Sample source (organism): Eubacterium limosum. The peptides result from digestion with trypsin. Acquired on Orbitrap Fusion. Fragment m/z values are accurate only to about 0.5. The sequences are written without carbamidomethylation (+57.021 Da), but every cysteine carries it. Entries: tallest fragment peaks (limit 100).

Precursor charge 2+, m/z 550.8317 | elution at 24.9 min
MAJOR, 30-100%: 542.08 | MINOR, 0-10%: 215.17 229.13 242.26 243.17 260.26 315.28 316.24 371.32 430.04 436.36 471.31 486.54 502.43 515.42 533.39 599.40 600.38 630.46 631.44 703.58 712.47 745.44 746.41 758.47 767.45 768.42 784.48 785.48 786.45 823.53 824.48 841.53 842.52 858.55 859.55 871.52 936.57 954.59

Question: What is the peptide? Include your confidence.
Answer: EIIDKLEIK
Certainty: very strong

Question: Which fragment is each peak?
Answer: 215.17 -> a2 | 260.26 -> y2 | 430.04 -> y7++ | 471.31 -> b4 | 486.54 -> y8++ | 542.08 -> precursor-H2O++ | 599.40 -> b5 | 630.46 -> y5 | 631.44 -> y5 iso1 | 712.47 -> b6 | 745.44 -> y6 | 746.41 -> y6 iso1 | 823.53 -> b7-H2O | 858.55 -> y7 | 859.55 -> y7 iso1